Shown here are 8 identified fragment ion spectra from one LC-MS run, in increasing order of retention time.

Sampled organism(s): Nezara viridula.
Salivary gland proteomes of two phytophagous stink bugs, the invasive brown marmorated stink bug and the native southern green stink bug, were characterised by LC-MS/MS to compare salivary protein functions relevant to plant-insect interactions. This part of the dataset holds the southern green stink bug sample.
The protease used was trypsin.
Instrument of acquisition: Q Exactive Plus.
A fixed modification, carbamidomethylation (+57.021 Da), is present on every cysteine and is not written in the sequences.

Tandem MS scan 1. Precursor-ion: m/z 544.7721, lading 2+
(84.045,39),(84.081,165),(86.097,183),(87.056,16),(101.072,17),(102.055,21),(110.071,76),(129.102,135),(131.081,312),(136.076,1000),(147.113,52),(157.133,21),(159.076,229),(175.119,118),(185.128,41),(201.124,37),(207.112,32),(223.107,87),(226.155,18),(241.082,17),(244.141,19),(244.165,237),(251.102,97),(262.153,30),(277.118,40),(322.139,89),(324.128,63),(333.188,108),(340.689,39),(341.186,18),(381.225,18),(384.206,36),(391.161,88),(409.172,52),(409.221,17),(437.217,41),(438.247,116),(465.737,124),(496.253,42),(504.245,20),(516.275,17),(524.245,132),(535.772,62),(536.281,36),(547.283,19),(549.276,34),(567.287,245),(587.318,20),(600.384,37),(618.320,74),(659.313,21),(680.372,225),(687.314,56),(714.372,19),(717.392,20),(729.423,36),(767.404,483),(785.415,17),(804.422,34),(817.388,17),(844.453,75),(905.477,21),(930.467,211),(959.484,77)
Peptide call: SAYSIEGHPK [very high]
Explained intensity: 78%
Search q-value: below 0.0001
Protein: Peptidase C1A papain C-terminal domain-containing protein (NEZAVI_LOCUS15683, A0A9P0HS85)
Annotation: imm. E-H2O at 84.045, imm. K-NH3 at 84.081, imm. L/I at 86.097, imm. E at 102.055, imm. H at 110.071, y1-H2O at 129.102, a2 at 131.081, imm. Y at 136.076, y1 at 147.113, b2 at 159.076, SI internal at 201.124, YS-CO internal at 223.107, y2-H2O at 226.155, y2 at 244.165, YS internal at 251.102, b3 at 322.139, EGH internal at 324.128, y6 2+ at 340.689, y3 at 381.225, y7 2+ at 384.206, b4-H2O at 391.161, b4 at 409.172, IEGH internal at 437.217, y4 at 438.247, y8 2+ at 465.737, b5-H2O at 504.245, y5-H2O at 549.276, y5 at 567.287, y6 at 680.372, y7 at 767.404, y8 at 930.467
Another precursor seems to contribute: LATSVAGNTAGK (2+), giving b2 at 185.128, y6 at 547.283, y7 at 618.320, b8 at 714.372, y8 at 717.392, y9 at 804.422

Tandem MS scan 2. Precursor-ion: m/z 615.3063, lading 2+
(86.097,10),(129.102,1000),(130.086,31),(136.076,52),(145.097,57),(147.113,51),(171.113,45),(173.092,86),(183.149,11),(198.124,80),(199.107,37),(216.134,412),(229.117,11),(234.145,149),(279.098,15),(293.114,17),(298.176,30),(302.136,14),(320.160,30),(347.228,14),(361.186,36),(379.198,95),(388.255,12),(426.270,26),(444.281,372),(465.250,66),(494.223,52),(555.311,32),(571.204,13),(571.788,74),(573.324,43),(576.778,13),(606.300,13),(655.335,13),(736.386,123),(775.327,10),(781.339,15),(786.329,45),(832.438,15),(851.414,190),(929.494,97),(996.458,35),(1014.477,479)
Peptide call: SKYDYEPLSK [very high]
Explained intensity: 88%
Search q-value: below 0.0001
Protein: Translocon-associated protein subunit beta (NEZAVI_LOCUS15400, A0A9P0MUL6)
Annotation: imm. L/I at 86.097, y1-H2O at 129.102, y1-NH3 at 130.086, imm. Y at 136.076, y1 at 147.113, b2-H2O at 198.124, b2-NH3 at 199.107, b2 at 216.134, y2 at 234.145, YD internal at 279.098, YE internal at 293.114, PLS internal at 298.176, y3 at 347.228, b3-H2O at 361.186, b3 at 379.198, y4-H2O at 426.270, y4 at 444.281, b4 at 494.223, y5-H2O at 555.311, YDYE internal at 571.204, y9 2+ at 571.788, y5 at 573.324, parent-H2O 2+ at 606.300, y6 at 736.386, b6 at 786.329, y7 at 851.414, b8 at 996.458, y8 at 1014.477

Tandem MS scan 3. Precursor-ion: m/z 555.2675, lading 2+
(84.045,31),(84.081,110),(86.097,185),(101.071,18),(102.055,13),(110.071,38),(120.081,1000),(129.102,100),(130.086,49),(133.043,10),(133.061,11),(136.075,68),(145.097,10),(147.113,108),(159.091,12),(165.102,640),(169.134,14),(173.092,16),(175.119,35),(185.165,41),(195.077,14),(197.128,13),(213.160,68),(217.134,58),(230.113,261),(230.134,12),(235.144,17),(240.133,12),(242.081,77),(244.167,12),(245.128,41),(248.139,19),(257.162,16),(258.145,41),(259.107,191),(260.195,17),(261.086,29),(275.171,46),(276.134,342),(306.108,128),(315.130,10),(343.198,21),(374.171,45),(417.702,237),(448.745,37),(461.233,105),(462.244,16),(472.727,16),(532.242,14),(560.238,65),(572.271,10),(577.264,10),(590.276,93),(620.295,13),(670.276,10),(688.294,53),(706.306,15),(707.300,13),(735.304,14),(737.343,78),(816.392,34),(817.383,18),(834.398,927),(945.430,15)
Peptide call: FQPFEGEQK [very high]
Explained intensity: 66%
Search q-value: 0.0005
Protein: UTP--glucose-1-phosphate uridylyltransferase (NEZAVI_LOCUS11781, A0A9P0MUM7)
Annotation: imm. E-H2O at 84.045, imm. K-NH3 at 84.081, imm. Q at 101.071, imm. E at 102.055, imm. F at 120.081, y1-H2O at 129.102, y1-NH3 at 130.086, y1 at 147.113, PF-CO internal at 217.134, PF internal at 245.128, a2 at 248.139, y2-H2O at 257.162, y2-NH3 at 258.145, b2-NH3 at 259.107, y2 at 275.171, b2 at 276.134, GEQ internal at 315.130, PFE internal at 374.171, y7 2+ at 417.702, y4 at 461.233, y8-H2O 2+ at 472.727, y5-H2O at 572.271, y5 at 590.276, PFEGEQ internal at 688.294, y6 at 737.343, y7-H2O at 816.392, y7 at 834.398, y8-NH3 at 945.430

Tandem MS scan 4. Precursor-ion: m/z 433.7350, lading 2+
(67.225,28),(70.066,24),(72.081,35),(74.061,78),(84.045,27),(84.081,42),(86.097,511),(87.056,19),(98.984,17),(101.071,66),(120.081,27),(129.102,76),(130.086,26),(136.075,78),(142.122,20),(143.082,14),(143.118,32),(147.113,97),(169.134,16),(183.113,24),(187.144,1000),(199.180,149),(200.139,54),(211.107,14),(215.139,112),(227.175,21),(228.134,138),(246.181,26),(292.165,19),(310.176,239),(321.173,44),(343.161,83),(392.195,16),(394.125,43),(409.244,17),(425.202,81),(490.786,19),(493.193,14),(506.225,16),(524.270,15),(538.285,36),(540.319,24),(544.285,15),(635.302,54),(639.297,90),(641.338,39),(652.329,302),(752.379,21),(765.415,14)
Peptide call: LTNVEYK [high]
Explained intensity: 72%
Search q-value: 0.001
Protein: Uncharacterized protein (NEZAVI_LOCUS1470, A0A9P0E1Z4)
Annotation: imm. V at 72.081, imm. T at 74.061, imm. E-H2O at 84.045, imm. K-NH3 at 84.081, imm. L/I at 86.097, imm. N at 87.056, y1-H2O at 129.102, y1-NH3 at 130.086, imm. Y at 136.075, y1 at 147.113, a2 at 187.144, b2 at 215.139, y2-H2O at 292.165, y2 at 310.176, NVE internal at 343.161, NVEY internal at 506.225, y4 at 538.285, y5-NH3 at 635.302, y5 at 652.329

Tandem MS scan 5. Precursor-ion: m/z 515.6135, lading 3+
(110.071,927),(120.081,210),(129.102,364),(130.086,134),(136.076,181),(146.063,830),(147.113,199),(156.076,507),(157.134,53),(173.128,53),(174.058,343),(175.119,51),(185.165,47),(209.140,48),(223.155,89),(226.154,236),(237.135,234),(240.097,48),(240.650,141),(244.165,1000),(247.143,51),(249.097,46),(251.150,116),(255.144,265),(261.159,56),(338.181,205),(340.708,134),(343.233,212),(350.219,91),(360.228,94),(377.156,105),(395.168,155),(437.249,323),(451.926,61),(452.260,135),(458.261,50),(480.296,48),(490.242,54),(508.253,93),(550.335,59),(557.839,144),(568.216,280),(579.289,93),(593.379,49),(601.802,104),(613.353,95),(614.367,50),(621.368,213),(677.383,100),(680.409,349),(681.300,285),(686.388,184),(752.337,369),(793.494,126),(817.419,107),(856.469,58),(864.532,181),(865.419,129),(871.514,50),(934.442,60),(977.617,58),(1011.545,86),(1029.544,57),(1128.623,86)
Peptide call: [Acetyl]-MEQHIAISIHVPK [very high]
Explained intensity: 75%
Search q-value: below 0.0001
Protein: CDK5RAP3-like protein (NEZAVI_LOCUS3026, A0A9P0E794)
Annotation: imm. H at 110.071, y1-H2O at 129.102, y1-NH3 at 130.086, a1 at 146.063, y1 at 147.113, b1 at 174.058, HV-CO internal at 209.140, HI-CO internal at 223.155, y2-H2O at 226.154, HV internal at 237.135, y4 2+ at 240.650, y2 at 244.165, HI internal at 251.150, SIH internal at 338.181, y6 2+ at 340.708, y3 at 343.233, IHV internal at 350.219, EQH-H2O internal at 377.156, EQH internal at 395.168, SIHV internal at 437.249, y4 at 480.296, EQHI internal at 508.253, y10 2+ at 557.839, b4 at 568.216, y5 at 593.379, b10 2+ at 601.802, y11-NH3 2+ at 613.353, y12-H2O 2+ at 677.383, y6 at 680.409, b5 at 681.300, y12 2+ at 686.388, b6 at 752.337, y7 at 793.494, y8 at 864.532, b7 at 865.419, b8-H2O at 934.442, y9 at 977.617

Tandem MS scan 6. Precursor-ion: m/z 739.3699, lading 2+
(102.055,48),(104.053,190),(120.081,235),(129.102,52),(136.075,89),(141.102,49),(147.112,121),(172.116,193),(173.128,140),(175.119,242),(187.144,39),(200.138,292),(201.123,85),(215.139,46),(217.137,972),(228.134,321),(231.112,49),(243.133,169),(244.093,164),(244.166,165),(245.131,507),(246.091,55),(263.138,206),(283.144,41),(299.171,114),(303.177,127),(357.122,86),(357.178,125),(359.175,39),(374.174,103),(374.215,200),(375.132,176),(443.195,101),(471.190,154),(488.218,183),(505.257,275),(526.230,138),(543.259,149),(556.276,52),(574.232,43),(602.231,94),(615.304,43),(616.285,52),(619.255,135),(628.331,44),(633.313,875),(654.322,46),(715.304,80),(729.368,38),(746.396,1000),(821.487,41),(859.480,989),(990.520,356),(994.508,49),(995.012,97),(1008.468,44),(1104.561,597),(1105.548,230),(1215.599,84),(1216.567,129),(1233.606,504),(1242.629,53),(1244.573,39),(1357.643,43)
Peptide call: MLENMLIQMAQR [very high]
Explained intensity: 70%
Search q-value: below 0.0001
Protein: Programmed cell death protein 5 (NEZAVI_LOCUS8212, A0A9P0HB41)
Annotation: imm. E at 102.055, imm. M at 104.053, y1 at 175.119, LE-CO internal at 215.139, a2 at 217.137, LE internal at 243.133, EN internal at 244.093, b2 at 245.131, NM internal at 246.091, y2 at 303.177, ENM-H2O internal at 357.122, LEN internal at 357.178, NML internal at 359.175, b3 at 374.174, y3 at 374.215, ENM internal at 375.132, b4-NH3 at 471.190, b4 at 488.218, y4 at 505.257, b5-NH3 at 602.231, y5-NH3 at 616.285, b5 at 619.255, y5 at 633.313, y6-NH3 at 729.368, y6 at 746.396, y7 at 859.480, y8 at 990.520, y9 at 1104.561, y10-H2O at 1215.599, y10 at 1233.606

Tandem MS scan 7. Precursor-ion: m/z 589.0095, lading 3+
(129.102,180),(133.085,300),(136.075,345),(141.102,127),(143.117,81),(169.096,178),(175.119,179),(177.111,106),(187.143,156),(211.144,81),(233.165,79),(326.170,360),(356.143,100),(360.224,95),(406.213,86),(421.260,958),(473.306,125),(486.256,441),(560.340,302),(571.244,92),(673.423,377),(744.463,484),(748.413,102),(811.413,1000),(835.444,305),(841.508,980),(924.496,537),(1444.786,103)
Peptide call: KEDLPLDLPALSLNVK [very high]
Explained intensity: 78%
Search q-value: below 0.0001
Protein: mitogen-activated protein kinase kinase kinase (NEZAVI_LOCUS12572, A0A9P0HLB2)
Annotation: y1-H2O at 129.102, PA-CO internal at 141.102, PA internal at 169.096, LP internal at 211.144, DLP internal at 326.170, b3-NH3 at 356.143, y3 at 360.224, b7 2+ at 406.213, y8 2+ at 421.260, y4 at 473.306, b4 at 486.256, y5 at 560.340, y6 at 673.423, y7 at 744.463, b7 at 811.413, y8 at 841.508, b8 at 924.496

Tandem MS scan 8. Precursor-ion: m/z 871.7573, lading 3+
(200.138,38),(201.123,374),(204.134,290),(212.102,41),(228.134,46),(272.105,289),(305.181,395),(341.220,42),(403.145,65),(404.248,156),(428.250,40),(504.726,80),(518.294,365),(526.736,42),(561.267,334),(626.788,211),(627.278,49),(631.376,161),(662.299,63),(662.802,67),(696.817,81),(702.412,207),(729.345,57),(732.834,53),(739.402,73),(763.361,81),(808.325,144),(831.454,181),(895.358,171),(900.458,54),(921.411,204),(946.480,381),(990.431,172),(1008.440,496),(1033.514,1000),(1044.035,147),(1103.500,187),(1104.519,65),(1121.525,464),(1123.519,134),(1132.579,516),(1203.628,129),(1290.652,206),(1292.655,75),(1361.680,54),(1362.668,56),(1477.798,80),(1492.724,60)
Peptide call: TVFGGGCSEIIMASAVSDEAINVTGK [very high]
Explained intensity: 69%
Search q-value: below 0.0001
Protein: T-complex protein 1 subunit beta (NEZAVI_LOCUS15878, A0A9P0HVV9)
Annotation: IN-CO internal at 200.138, b2 at 201.123, y2 at 204.134, IN internal at 228.134, y3 at 305.181, SDEA internal at 403.145, y4 at 404.248, INVT internal at 428.250, y5 at 518.294, y6 at 631.376, y7 at 702.412, y8 at 831.454, b9 at 895.358, y9 at 946.480, b10-H2O at 990.431, b10 at 1008.440, y10 at 1033.514, b11 at 1121.525, y11 at 1132.579, y12 at 1203.628, y13 at 1290.652, y14 at 1361.680, y15 at 1492.724